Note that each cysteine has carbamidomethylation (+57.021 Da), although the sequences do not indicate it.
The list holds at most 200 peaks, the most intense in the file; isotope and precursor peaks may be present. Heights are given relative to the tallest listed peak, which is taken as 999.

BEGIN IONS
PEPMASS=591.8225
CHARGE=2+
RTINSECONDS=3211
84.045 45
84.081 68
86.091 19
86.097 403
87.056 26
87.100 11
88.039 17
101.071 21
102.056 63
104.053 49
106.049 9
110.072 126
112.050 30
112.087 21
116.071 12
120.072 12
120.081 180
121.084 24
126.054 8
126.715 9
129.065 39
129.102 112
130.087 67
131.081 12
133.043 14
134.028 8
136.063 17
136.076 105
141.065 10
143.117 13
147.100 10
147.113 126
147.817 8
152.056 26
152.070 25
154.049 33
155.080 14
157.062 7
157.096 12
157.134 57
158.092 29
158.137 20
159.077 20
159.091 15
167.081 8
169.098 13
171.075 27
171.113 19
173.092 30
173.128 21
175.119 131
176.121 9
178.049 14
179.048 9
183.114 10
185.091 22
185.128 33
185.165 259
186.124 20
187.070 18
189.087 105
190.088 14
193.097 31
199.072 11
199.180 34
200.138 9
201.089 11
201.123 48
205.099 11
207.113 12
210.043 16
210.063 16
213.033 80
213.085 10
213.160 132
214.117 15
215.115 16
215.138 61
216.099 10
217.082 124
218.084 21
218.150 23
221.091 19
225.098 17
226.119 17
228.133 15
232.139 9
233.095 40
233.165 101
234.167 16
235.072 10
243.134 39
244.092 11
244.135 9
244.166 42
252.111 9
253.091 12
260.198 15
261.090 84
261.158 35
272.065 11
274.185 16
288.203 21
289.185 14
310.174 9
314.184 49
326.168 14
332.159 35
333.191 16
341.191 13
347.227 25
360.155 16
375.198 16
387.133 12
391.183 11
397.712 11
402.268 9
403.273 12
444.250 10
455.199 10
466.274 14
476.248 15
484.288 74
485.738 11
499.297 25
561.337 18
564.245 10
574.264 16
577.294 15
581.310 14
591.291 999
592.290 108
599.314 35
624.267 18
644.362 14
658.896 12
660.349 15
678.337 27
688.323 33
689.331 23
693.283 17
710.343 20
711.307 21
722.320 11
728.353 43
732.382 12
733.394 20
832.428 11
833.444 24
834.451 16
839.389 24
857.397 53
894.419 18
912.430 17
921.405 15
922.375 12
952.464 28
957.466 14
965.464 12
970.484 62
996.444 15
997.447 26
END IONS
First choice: LVLEEN(+0.98)HSIK
Posterior probability: 99%
Elemental formula: C52H87N13O18 | Calculated monoisotopic mass: 1181.6292 Da | Error: +1.1 ppm | Cleavages seen: 8 of 9 | Measured neutral mass: 1181.630 Da | Order taken from the database: L1-V2
Peak annotations:
ion	m/z
imm L/I	86.097
a_2	185.165
b_2	213.160
y_1	147.113
imm H	110.072
y_1-18	129.102
y_4	484.288
imm K-17	84.081
y_1-17	130.087
imm E	102.056
y_8	970.484
y_7	857.397
imm E-18	84.045
y_6	728.353
y_5	599.314
y_8-18	952.464
y_3	347.227
y_7-18	839.389
y_6-18	710.343
y_2	260.198
y_4-18	466.274
y_5-18	581.310
imm L/I M+1	87.100

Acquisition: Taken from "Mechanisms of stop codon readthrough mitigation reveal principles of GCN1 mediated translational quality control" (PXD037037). Species listed for the study: Caenorhabditis elegans and Homo sapiens. Proteins were subjected to digestion with trypsin. The spectra come from Q Exactive HF, and fragmentation was by HCD.